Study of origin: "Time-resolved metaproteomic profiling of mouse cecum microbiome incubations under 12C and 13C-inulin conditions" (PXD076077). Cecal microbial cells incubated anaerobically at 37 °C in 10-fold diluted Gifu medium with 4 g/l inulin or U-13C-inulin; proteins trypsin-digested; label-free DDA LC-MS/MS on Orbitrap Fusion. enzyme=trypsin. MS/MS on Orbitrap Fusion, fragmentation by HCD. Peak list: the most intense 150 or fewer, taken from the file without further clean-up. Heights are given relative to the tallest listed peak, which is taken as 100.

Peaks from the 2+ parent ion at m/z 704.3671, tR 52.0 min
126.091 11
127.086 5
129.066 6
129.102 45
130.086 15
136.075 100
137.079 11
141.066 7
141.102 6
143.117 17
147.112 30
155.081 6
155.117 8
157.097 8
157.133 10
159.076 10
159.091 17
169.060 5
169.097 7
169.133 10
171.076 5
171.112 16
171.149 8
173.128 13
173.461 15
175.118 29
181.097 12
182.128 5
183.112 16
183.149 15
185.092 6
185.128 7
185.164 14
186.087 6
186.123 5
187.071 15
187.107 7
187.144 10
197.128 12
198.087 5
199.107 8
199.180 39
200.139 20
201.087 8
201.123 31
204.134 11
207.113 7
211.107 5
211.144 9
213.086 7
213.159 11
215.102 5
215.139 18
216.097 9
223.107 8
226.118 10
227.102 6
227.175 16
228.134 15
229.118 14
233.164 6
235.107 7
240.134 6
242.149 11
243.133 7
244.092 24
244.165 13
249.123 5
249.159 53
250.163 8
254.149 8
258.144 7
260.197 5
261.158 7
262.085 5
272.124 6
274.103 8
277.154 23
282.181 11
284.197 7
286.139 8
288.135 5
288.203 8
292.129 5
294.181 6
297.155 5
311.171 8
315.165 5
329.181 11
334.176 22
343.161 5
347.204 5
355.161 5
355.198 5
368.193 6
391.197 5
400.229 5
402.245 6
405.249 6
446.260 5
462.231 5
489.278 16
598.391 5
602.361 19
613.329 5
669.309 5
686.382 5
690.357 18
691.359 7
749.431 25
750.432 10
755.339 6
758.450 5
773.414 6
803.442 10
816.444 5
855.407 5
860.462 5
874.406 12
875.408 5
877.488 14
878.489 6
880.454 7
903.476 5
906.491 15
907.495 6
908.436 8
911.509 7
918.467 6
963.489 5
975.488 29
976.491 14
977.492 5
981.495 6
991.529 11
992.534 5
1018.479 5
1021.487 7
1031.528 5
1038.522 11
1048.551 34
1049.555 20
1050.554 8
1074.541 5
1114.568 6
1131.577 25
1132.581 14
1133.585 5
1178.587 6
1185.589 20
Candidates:
1. YLGVGDIGFNQPK (prob. 0.99)
Monoisotopic mass: 1406.7194 Da
Matched intensity: 29%
Precursor neutral mass: 1406.720 Da
Stretches of unproven order: Y1-L2, G8-Q11
Peak assignments:
mz,ion
129.102,y1-18
130.086,y1-17
136.075,immonium Y
137.079,immonium Y isotope
147.112,y1
244.165,y2
249.159,a2
250.163,a2 isotope
272.124,internal VGD
277.154,b2
286.139,internal GDI
334.176,b3
343.161,internal GDIG
355.198,y3-17
690.357,y6
691.359,y6 isotope
803.442,y7
918.467,y8
975.488,y9
976.491,y9 isotope
977.492,y9 2nd isotope
1131.577,y11
1132.581,y11 isotope
1133.585,y11 2nd isotope